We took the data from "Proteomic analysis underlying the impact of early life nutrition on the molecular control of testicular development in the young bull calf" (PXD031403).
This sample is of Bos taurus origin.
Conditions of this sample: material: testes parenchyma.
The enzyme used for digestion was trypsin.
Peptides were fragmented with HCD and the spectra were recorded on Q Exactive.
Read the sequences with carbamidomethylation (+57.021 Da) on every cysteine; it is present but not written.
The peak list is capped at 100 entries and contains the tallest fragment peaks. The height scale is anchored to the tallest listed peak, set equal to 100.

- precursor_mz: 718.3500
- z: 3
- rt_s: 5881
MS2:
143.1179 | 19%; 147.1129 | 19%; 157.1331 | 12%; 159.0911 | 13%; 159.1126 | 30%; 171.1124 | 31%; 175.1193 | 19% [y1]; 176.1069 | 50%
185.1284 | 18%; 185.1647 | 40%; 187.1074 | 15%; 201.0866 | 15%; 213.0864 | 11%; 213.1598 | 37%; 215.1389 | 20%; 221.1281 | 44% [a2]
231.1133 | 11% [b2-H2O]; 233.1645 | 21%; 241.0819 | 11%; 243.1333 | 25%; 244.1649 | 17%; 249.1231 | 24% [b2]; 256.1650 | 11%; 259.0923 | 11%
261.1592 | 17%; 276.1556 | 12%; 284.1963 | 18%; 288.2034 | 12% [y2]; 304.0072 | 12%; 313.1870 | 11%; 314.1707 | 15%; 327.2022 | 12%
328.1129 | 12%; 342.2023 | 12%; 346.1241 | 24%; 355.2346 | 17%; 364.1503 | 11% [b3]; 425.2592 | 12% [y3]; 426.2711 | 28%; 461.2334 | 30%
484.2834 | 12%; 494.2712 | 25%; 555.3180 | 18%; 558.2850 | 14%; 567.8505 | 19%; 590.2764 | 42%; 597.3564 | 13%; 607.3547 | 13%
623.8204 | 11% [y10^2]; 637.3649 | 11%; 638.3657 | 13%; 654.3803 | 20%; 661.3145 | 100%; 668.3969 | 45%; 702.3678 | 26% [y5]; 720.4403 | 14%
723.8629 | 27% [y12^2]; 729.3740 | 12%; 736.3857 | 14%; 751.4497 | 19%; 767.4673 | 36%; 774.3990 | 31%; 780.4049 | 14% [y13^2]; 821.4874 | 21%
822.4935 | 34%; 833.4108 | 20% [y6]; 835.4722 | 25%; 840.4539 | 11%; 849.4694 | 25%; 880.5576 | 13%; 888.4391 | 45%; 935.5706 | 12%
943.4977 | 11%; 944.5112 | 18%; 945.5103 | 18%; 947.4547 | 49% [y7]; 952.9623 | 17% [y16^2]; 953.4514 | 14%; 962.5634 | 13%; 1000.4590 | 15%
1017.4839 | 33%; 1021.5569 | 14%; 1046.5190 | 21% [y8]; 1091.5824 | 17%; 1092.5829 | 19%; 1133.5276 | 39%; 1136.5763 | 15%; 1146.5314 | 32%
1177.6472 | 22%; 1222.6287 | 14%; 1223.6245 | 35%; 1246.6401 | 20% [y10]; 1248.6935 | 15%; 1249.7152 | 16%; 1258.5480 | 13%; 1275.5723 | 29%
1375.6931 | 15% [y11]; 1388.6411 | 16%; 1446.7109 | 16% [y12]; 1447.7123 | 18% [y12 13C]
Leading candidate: FTDETIAELSVNMYNHLR (confidence 99%)
Mods: none
Calculated monoisotopic mass: 2152.0259 Da
Mass error: +1.1 ppm
Species: Bos taurus
Observed mass: 2152.028 Da